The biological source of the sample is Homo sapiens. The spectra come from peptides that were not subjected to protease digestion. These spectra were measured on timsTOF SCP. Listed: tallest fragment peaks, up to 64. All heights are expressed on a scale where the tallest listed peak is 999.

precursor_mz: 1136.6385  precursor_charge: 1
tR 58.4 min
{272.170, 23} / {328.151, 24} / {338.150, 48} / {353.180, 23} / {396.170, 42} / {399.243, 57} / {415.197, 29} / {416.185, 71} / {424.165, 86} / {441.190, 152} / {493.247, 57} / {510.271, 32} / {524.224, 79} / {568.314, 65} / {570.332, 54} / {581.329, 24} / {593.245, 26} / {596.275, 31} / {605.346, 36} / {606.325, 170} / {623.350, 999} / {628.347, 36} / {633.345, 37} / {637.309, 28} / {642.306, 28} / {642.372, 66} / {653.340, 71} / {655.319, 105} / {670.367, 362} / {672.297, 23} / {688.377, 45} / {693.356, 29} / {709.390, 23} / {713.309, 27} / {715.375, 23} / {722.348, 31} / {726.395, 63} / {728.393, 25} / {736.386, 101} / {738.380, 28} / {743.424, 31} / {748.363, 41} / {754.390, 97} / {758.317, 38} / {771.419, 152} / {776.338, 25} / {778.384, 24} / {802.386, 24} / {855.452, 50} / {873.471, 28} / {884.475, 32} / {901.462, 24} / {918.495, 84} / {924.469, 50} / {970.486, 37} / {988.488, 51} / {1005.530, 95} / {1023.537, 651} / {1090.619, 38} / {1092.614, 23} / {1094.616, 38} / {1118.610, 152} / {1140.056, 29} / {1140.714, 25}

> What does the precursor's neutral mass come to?
Applying (m/z − 1.00728) × 1 yields 1135.631 Da.

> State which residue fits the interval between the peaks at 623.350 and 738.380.
Observed 115.030, residue mass 115.027, matched to aspartate (D).

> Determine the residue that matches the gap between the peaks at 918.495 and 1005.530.
Here the gap is 87.035, a match for serine (S) with its residue mass of 87.032.

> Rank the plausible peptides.
1. VLWDRTFSL, 90%

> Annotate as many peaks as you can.
  623.350 y5
  738.380 y6
  924.469 y7
  399.243 b3
  670.367 b5
  771.419 b6
  918.495 b7
  1005.530 b8
  605.346 y5-18
  606.325 y5-17
  653.340 b5-17
  754.390 b6-17
  901.462 b7-17
  988.488 b8-17
  642.372 a5
  743.424 a6
  1118.610 precursor-18
  415.197 int LWD

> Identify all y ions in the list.
y5, y6 and y7.

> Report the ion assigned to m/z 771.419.
m/z 771.419 = b6; the first 6 residues (VLWDRT), charge 1+.

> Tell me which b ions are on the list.
b3, b5, b6, b7 and b8.